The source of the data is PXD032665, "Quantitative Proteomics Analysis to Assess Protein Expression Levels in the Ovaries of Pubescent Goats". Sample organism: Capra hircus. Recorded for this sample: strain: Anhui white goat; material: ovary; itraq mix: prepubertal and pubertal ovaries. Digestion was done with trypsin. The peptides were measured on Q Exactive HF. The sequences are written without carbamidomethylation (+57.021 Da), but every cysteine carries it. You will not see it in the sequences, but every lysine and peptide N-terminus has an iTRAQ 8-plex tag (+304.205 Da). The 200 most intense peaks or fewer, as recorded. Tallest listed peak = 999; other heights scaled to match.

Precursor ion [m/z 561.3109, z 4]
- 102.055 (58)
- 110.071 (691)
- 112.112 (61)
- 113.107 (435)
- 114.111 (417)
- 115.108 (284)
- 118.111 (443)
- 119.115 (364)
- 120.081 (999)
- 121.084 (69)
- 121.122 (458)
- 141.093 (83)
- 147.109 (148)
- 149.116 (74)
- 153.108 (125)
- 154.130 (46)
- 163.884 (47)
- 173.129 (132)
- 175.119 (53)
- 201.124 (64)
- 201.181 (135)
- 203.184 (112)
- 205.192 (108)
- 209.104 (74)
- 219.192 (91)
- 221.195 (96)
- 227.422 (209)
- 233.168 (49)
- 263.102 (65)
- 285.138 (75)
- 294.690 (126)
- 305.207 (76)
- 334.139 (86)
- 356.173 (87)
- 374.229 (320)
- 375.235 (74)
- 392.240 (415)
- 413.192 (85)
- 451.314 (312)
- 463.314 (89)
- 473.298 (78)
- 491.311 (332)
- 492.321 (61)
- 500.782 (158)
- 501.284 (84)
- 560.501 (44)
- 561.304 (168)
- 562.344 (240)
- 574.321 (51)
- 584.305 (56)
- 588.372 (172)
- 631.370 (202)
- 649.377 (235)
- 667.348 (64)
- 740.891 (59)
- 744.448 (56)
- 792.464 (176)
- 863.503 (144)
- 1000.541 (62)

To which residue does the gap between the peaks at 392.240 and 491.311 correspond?
They sit 99.071 apart, and that matches valine (V) (residue mass 99.068).

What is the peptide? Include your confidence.
* SVASLFDAFHAGFHK | 0.99

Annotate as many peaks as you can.
110.071 imm H, 113.107 reporter, 114.111 reporter, 115.108 reporter, 118.111 reporter, 119.115 reporter, 121.122 reporter, 173.129 int. SL-CO, 201.124 int. SL, 209.104 int. HA, 263.102 int. FD, 294.690 y2++, 334.139 int. FDA, 392.240 b1, 413.192 int. FHAG, 451.314 y1, 463.314 a2, 473.298 b2-H2O, 491.311 b2, 500.782 y6++, 501.284 y6++ isotope, 574.321 y7++, 588.372 y2, 631.370 b4-H2O, 649.377 b4, 667.348 y9++, 740.891 y10++, 744.448 b5-H2O, 792.464 y4, 863.503 y5, 1000.541 y6

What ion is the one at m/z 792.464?
m/z 792.464 is y4: the last 4 residues (GFHK), charge 1+.